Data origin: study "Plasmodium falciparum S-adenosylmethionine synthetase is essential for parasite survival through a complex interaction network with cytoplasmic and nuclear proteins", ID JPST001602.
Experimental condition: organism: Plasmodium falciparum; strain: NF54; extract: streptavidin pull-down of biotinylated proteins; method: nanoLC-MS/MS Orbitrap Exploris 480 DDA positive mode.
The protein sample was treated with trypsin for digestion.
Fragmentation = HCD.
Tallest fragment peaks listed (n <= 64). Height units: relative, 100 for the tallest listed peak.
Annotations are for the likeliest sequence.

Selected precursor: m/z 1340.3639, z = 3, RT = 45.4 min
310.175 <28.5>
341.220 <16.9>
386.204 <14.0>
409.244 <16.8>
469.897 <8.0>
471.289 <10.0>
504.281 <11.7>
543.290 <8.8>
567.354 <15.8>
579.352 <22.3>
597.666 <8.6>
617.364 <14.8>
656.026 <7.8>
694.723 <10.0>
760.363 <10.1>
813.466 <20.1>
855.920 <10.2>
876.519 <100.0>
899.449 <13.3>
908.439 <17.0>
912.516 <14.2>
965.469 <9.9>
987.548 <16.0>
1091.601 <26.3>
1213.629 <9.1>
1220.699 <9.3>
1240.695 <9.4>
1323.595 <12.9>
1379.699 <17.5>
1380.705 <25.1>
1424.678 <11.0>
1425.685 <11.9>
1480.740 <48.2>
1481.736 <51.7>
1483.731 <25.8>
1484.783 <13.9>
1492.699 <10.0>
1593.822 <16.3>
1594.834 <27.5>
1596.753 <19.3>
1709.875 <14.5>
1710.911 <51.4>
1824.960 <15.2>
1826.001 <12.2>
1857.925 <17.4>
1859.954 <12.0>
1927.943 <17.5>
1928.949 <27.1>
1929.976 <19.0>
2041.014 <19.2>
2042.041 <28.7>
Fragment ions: 876.519 = y8, 1481.736 = b12, 1480.740 = y13, 310.175 = y2, 1594.834 = y14 13C, 1928.949 = b16 13C, 1091.601 = y10, 1380.705 = y12 13C, 579.352 = y5, 1596.753 = b13, 2041.014 = b17, 1927.943 = b16, 1379.699 = y12, 341.220 = b3, 409.244 = y3, 1593.822 = y14, 987.548 = y9-NH3, 617.364 = b5, 1709.875 = b14, 386.204 = IGTN internal, 504.281 = b4, 1213.629 = b21++
Peptide call: IINYLNEEQNHIDIFAIGTNLITC[+57.0215]QSQPSLGLVYK
Estimated confidence: 90%
Theoretical neutral mass: 4018.0510 Da
Precursor error: +4.7 ppm
Intensity explained: 57%
Bond coverage: 16 of 34